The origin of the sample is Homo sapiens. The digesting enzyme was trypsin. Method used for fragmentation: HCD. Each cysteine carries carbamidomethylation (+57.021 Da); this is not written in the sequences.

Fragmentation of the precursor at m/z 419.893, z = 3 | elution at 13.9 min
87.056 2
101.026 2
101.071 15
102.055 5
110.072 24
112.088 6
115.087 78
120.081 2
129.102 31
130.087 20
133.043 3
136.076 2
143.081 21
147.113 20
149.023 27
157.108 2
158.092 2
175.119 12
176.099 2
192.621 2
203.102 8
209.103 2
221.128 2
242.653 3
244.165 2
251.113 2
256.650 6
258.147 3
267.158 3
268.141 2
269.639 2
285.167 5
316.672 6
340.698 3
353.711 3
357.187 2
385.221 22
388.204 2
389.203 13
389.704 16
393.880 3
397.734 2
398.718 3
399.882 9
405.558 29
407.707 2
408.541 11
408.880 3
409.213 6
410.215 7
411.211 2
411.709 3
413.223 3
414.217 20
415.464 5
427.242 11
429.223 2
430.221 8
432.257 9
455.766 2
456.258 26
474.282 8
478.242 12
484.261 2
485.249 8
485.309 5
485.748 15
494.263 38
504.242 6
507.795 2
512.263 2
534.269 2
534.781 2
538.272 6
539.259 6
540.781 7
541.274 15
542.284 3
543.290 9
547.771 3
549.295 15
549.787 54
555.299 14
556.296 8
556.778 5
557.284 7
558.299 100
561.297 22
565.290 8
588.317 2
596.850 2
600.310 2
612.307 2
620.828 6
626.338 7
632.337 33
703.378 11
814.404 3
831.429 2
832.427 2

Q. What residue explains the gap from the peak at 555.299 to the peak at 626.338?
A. Observed difference: 71.039. Matching residue: alanine (A). Residue mass: 71.037.

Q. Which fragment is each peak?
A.
- 147.113: y1+
- 432.257: y3+
- 561.297: y4+
- 632.337: y5+
- 316.672: y5++
- 703.378: y6+
- 831.429: y7+
- 558.299: y9++
- 143.081: b1+
- 427.242: b3+
- 555.299: b4+
- 626.338: b5+
- 129.102: y1-H2O+
- 130.087: y1-NH3+
- 258.147: y2-H2O+
- 543.290: y4-H2O+
- 814.404: y7-NH3+
- 407.707: y7-NH3++
- 549.295: y9-H2O++
- 549.787: y9-NH3++
- 410.215: b3-NH3+
- 538.272: b4-NH3+
- 269.639: b4-NH3++
- 547.771: b9-NH3++
- 115.087: a1+
- 414.217: precursor-NH3+++
- 285.167: int QR
- 357.187: int AER
- 413.223: int QRQ
- 484.261: int QRQA
- 101.071: imm. Q
- 102.055: imm. E
- 112.088: imm. R-NH3

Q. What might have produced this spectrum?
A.
1. (+43.01)-VQRQAAEREK | 0.99